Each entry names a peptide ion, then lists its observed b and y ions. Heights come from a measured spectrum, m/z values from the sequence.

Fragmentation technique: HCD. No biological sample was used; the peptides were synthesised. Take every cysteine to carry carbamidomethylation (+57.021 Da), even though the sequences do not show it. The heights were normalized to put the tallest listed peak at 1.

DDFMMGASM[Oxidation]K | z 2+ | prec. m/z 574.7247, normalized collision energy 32
147.11 = 0.17 <y1+>; 231.06 = 0.47 <b2+>; 294.15 = 0.12 <y2+>; 320.64 = 0.02 <y6++>; 378.13 = 0.86 <b3+>
381.18 = 0.22 <y3+>; 386.16 = 0.02 <y7++>; 452.22 = 0.09 <y4+>; 459.70 = 0.03 <y8++>; 509.17 = 0.07 <b4+>
509.24 = 0.79 <y5+>; 640.28 = 1.00 <y6+>; 771.32 = 0.56 <y7+>; 918.39 = 0.19 <y8+>

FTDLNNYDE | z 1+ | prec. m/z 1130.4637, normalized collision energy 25
249.12 = 0.08 <b2+>; 263.09 = 0.05 <y2+>; 364.15 = 0.53 <b3+>; 426.15 = 0.15 <y3+>; 477.23 = 0.30 <b4+>
540.19 = 0.20 <y4+>; 591.28 = 0.65 <b5+>; 654.24 = 0.42 <y5+>; 705.32 = 0.71 <b6+>; 767.32 = 0.18 <y6+>
868.38 = 1.00 <b7+>; 882.35 = 0.11 <y7+>; 983.40 = 0.53 <y8+>; 983.41 = 0.53 <b8+>

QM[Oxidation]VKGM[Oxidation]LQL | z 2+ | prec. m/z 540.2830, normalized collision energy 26
132.10 = 0.33 <y1+>; 260.16 = 0.55 <y2+>; 276.10 = 0.27 <b2+>; 354.16 = 0.03 <b6++>; 373.24 = 0.13 <y3+>
375.17 = 0.11 <b3+>; 410.71 = 0.82 <b7++>; 474.74 = 1.00 <b8++>; 476.25 = 0.19 <y8++>; 577.30 = 0.09 <y5+>
705.40 = 0.21 <y6+>; 707.32 = 0.15 <b6+>; 804.46 = 0.31 <y7+>; 820.41 = 0.45 <b7+>; 948.46 = 0.10 <b8+>
951.50 = 0.07 <y8+>

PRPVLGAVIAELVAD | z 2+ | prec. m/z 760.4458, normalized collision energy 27
134.04 = 0.01 <y1+>; 205.08 = 0.07 <y2+>; 254.16 = 0.04 <b2+>; 304.15 = 0.05 <y3+>; 346.22 = 0.01 <b7++>
395.75 = 0.07 <b8++>; 417.23 = 0.02 <y4+>; 450.28 = 0.02 <b4+>; 452.29 = 0.13 <b9++>; 487.81 = 0.20 <b10++>
546.28 = 0.01 <y5+>; 552.33 = 1.00 <b11++>; 563.37 = 0.03 <b5+>; 608.87 = 0.57 <b12++>; 617.31 = 0.01 <y6+>
620.39 = 0.01 <b6+>; 658.41 = 0.13 <b13++>; 691.42 = 0.03 <b7+>; 693.93 = 0.04 <b14++>; 730.40 = 0.01 <y7+>
790.49 = 0.08 <b8+>; 903.58 = 0.07 <b9+>; 974.61 = 0.04 <b10+>; 1103.66 = 0.15 <b11+>; 1216.74 = 0.09 <b12+>
1266.73 = 0.01 <y13+>; 1315.81 = 0.02 <b13+>

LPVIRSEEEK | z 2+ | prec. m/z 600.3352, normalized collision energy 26
147.11 = 0.21 <y1+>; 211.14 = 0.03 <b2+>; 276.16 = 0.28 <y2+>; 405.20 = 0.03 <y3+>; 495.27 = 0.08 <y8++>
527.28 = 0.05 <b9++>; 543.79 = 1.00 <y9++>; 795.47 = 0.04 <b7+>; 890.46 = 0.11 <y7+>; 924.51 = 0.38 <b8+>
989.53 = 0.14 <y8+>; 1053.56 = 0.24 <b9+>; 1086.58 = 0.13 <y9+>

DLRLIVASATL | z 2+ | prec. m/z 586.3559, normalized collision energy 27
132.10 = 0.19 <y1+>; 229.12 = 0.02 <b2+>; 233.15 = 1.00 <y2+>; 304.19 = 0.06 <y3+>; 306.20 = 0.01 <b5++>
355.73 = 0.02 <b6++>; 385.22 = 0.03 <b3+>; 391.25 = 0.07 <b7++>; 434.77 = 0.16 <b8++>; 462.26 = 0.07 <y5+>
470.28 = 0.09 <b9++>; 498.30 = 0.12 <b4+>; 520.81 = 0.34 <b10++>; 561.32 = 0.03 <y6+>; 611.39 = 0.19 <b5+>
710.46 = 0.29 <b6+>; 781.49 = 0.38 <b7+>; 868.53 = 0.29 <b8+>; 939.56 = 0.86 <b9+>; 943.59 = 0.01 <y9+>
1040.61 = 0.16 <b10+>

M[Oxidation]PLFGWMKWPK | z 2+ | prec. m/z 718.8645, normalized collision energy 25
147.11 = 0.12 <y1+>; 244.17 = 1.00 <y2+>; 245.10 = 0.31 <b2+>; 358.18 = 0.50 <b3+>; 430.24 = 0.38 <y3+>
505.25 = 0.23 <b4+>; 540.28 = 0.04 <y8++>; 558.34 = 0.11 <y4+>; 562.27 = 0.04 <b5+>; 596.82 = 0.37 <y9++>
645.35 = 0.25 <y10++>; 689.38 = 0.10 <y5+>; 748.35 = 0.09 <b6+>; 875.46 = 0.10 <y6+>; 879.39 = 0.10 <b7+>
932.48 = 0.64 <y7+>; 1007.48 = 0.13 <b8+>; 1079.55 = 0.52 <y8+>; 1192.63 = 0.15 <y9+>; 1193.56 = 0.45 <b9+>
1289.69 = 0.05 <y10+>

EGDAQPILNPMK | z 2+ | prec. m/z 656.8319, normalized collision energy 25
147.11 = 0.01 <y1+>; 187.07 = 0.02 <b2+>; 278.15 = 0.01 <y2+>; 302.10 = 0.06 <b3+>; 373.14 = 0.06 <b4+>
375.21 = 0.10 <y3+>; 406.74 = 0.02 <y7++>; 470.77 = 0.01 <y8++>; 489.25 = 0.08 <y4+>; 501.19 = 0.17 <b5+>
563.80 = 0.01 <y10++>; 598.25 = 0.01 <b6+>; 602.33 = 0.05 <y5+>; 711.33 = 0.01 <b7+>; 715.42 = 0.02 <y6+>
812.47 = 1.00 <y7+>; 824.41 = 0.02 <b8+>; 938.46 = 0.02 <b9+>; 940.53 = 0.07 <y8+>; 1011.57 = 0.04 <y9+>
1126.59 = 0.01 <y10+>; 1166.55 = 0.01 <b11+>

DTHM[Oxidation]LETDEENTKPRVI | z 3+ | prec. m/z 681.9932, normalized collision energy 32
132.10 = 0.03 <y1+>; 217.08 = 0.05 <b2+>; 306.71 = 0.03 <y5++>; 354.14 = 0.24 <b3+>; 357.24 = 0.05 <y6++>
372.16 = 0.01 <b6++>; 387.27 = 0.03 <y3+>; 414.26 = 0.12 <y7++>; 478.78 = 0.10 <y8++>; 480.19 = 0.04 <b8++>
484.32 = 1.00 <y4+>; 501.18 = 0.16 <b4+>; 543.30 = 0.17 <y9++>; 544.71 = 0.03 <b9++>; 600.81 = 0.04 <y10++>
612.42 = 0.22 <y5+>; 614.26 = 0.11 <b5+>; 651.34 = 0.11 <y11++>; 713.47 = 0.21 <y6+>; 715.86 = 0.13 <y12++>
743.30 = 0.13 <b6+>; 772.40 = 0.23 <y13++>; 827.51 = 0.22 <y7+>; 844.35 = 0.04 <b7+>; 845.92 = 0.15 <y14++>
914.45 = 0.03 <y15++>; 956.55 = 0.07 <y8+>; 959.38 = 0.10 <b8+>; 1085.59 = 0.03 <y9+>; 1088.42 = 0.05 <b9+>
1200.62 = 0.02 <y10+>; 1217.46 = 0.03 <b10+>; 1301.67 = 0.02 <y11+>

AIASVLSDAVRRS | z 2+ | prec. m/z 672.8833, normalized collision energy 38
185.13 = 1.00 <b2+>; 256.17 = 0.37 <b3+>; 262.15 = 0.12 <y2+>; 343.20 = 0.31 <b4+>; 352.20 = 0.04 <y6++>
395.71 = 0.06 <y7++>; 418.25 = 0.01 <y3+>; 442.27 = 0.11 <b5+>; 452.25 = 0.09 <y8++>; 501.79 = 0.13 <y9++>
517.32 = 0.01 <y4+>; 545.30 = 0.17 <y10++>; 580.82 = 0.36 <y11++>; 588.36 = 0.30 <y5+>; 620.36 = 0.16 <b12++>
637.36 = 0.14 <y12++>; 642.38 = 0.04 <b7+>; 703.38 = 0.06 <y6+>; 757.41 = 0.03 <b8+>; 790.42 = 0.09 <y7+>
828.45 = 0.02 <b9+>; 903.50 = 0.13 <y8+>; 1002.57 = 0.04 <y9+>; 1083.62 = 0.03 <b11+>; 1089.60 = 0.06 <y10+>
1160.64 = 0.08 <y11+>

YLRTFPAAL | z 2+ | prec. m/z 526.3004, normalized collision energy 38
132.10 = 0.91 <y1+>; 203.14 = 0.48 <y2+>; 277.15 = 0.05 <b2+>; 341.19 = 0.05 <b5++>; 371.23 = 0.08 <y4+>
389.72 = 0.16 <b6++>; 425.23 = 0.02 <b7++>; 433.26 = 0.18 <b3+>; 518.30 = 0.08 <y5+>; 534.30 = 0.16 <b4+>
681.37 = 1.00 <b5+>; 775.45 = 0.08 <y7+>; 778.42 = 0.10 <b6+>; 849.46 = 0.90 <b7+>; 888.53 = 0.03 <y8+>
920.50 = 0.29 <b8+>

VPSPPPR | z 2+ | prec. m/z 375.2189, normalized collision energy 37
175.12 = 0.15 <y1+>; 197.13 = 0.08 <b2+>; 233.64 = 0.66 <y4++>; 272.17 = 0.15 <y2+>; 277.16 = 0.01 <y5++>
284.16 = 0.01 <b3+>; 325.68 = 0.02 <y6++>; 369.22 = 0.58 <y3+>; 466.28 = 1.00 <y4+>; 553.31 = 0.70 <y5+>
650.36 = 0.16 <y6+>

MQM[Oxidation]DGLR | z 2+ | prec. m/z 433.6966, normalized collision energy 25
175.12 = 0.11 <y1+>; 260.11 = 0.41 <b2+>; 288.20 = 0.02 <y2+>; 304.15 = 0.01 <y5++>; 345.22 = 0.16 <y3+>
368.18 = 0.33 <y6++>; 407.14 = 0.04 <b3+>; 460.25 = 0.23 <y4+>; 607.29 = 1.00 <y5+>; 735.35 = 0.29 <y6+>